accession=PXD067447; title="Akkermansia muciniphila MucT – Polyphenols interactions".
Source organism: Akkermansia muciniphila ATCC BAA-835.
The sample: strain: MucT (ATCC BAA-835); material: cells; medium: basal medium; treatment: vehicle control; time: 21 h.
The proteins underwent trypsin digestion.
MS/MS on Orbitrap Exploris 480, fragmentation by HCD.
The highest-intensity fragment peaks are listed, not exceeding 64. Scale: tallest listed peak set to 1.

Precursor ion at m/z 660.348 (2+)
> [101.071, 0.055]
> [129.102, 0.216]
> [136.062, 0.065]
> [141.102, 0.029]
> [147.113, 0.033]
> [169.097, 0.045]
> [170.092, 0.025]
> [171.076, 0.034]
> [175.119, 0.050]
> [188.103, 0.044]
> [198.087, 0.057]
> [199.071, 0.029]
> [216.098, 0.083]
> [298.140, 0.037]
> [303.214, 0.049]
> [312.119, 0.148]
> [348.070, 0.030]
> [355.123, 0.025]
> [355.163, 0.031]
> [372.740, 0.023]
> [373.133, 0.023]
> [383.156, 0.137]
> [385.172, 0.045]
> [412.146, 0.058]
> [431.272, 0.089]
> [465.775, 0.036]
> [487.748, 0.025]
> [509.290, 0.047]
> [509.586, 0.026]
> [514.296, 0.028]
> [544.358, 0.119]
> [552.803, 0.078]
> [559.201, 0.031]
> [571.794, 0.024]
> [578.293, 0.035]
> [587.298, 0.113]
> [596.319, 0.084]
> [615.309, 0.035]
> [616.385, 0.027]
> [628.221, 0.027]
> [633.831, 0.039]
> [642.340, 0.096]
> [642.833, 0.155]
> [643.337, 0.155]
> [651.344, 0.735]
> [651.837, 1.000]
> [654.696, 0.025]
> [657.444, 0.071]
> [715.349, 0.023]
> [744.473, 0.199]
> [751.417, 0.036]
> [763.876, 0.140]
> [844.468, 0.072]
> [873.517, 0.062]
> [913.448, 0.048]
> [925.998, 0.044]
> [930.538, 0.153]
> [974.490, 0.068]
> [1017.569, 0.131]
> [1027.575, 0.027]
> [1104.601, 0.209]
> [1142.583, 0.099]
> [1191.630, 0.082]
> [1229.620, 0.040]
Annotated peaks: 651.837 precursor-NH3++ | 651.344 precursor-H2O++ | 129.102 y1-H2O | 1104.601 y10 | 744.473 y6 | 930.538 y8 | 1017.569 y9 | 544.358 y4 | 587.298 b11++ | 431.272 y3 | 596.319 y11++ | 216.098 b2 | 1191.630 y11 | 552.803 y10++ | 657.444 y5 | 873.517 y7 | 198.087 b2-H2O | 101.071 a1 | 303.214 y2 | 509.290 y9++ | 188.103 a2 | 465.775 y8++ | 578.293 b11-H2O++ | 147.113 y1 | 559.201 b6-NH3 | 199.071 b2-NH3 | 372.740 y6++ | 373.133 b4-NH3
Shortlist:
1. QSSSGESLLQRK, 99%
Modifications: none; Calculated mass: 1318.6841 Da; Backbone bonds with an ion: 11 of 11; Protein match: General substrate transporter (Amuc_0419, B2UNE5); Protein positions: 268-279; Taxon: Akkermansia muciniphila; Precursor neutral mass: 1318.681 Da; Order not fixed by the main ion series: none